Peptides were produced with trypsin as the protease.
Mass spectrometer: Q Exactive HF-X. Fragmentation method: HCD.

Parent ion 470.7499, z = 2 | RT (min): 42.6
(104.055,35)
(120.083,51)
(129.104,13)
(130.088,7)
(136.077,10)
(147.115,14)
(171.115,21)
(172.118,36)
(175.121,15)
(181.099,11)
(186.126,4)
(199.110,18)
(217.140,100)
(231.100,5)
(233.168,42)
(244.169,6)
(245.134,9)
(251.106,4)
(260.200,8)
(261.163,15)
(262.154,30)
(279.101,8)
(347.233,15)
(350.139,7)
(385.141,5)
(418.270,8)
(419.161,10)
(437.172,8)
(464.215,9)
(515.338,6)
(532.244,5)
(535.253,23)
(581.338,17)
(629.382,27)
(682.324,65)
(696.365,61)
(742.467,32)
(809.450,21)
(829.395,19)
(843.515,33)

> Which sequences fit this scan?
MIDYASLK (confidence 0.99)

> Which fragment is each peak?
immonium M 104.055
y1-H2O 129.104
y1-NH3 130.088
immonium Y 136.077
y1 147.115
a2 217.140
b2 245.134
y2 260.200
y3 347.233
internal DYA 350.139
y4 418.270
internal DYAS 437.172
y5 581.338
y6 696.365
y7 809.450
Probably mixed in: PTINQLVR [z=2] - y1 175.121, b2 199.110, y4 515.338, y5 629.382, y6 742.467, y7 843.515